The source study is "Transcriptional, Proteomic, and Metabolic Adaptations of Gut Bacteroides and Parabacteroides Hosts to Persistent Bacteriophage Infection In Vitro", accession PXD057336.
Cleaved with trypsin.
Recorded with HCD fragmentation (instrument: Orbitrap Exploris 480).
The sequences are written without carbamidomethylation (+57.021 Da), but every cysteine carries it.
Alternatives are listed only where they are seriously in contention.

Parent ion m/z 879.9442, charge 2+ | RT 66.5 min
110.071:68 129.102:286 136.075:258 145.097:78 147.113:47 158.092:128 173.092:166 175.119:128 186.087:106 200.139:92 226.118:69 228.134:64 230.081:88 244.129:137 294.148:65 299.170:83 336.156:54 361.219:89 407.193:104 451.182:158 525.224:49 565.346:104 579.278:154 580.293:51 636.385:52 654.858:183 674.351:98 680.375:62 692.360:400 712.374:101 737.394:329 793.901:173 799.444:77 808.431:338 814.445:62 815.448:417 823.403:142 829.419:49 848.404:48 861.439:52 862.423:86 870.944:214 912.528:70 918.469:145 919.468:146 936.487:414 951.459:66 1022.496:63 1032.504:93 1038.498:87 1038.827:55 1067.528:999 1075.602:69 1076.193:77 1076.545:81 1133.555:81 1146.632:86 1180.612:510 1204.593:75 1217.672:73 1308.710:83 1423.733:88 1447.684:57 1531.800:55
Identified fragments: 1067.53 = y_10, 1180.61 = y_11, 936.49 = y_9, 692.36 = b_6, 808.43 = y_8, 737.39 = y_7, 136.08 = Y immonium, 870.94 = precursor-H2O(2+), 654.86 = y_12(2+), 793.90 = y_14(2+), 173.09 = b_2, 451.18 = b_4, 579.28 = b_5, 919.47 = y_9-NH3, 823.40 = b_7, 244.13 = int(DK), 175.12 = y_1, 158.09 = y_1-NH3, 186.09 = int(AGG), 407.19 = int(YDK), 712.37 = y_13(2+), 674.35 = b_6-H2O, 361.22 = y_3, 1423.73 = y_13, 1308.71 = y_12, 145.10 = a_2, 951.46 = b_8, 1022.50 = b_9, 680.38 = y_6, 336.16 = b_3, 829.42 = y_15(2+)
Top candidate: TAYDKIMQAGGYVSVR
P(correct): 0.99
Close rivals: -
Mods: none | Calculated monoisotopic mass: 1757.8771 Da | Explained intensity: 67% | Bond coverage: 12 of 15 | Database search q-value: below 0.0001 | Precursor neutral mass: 1757.874 Da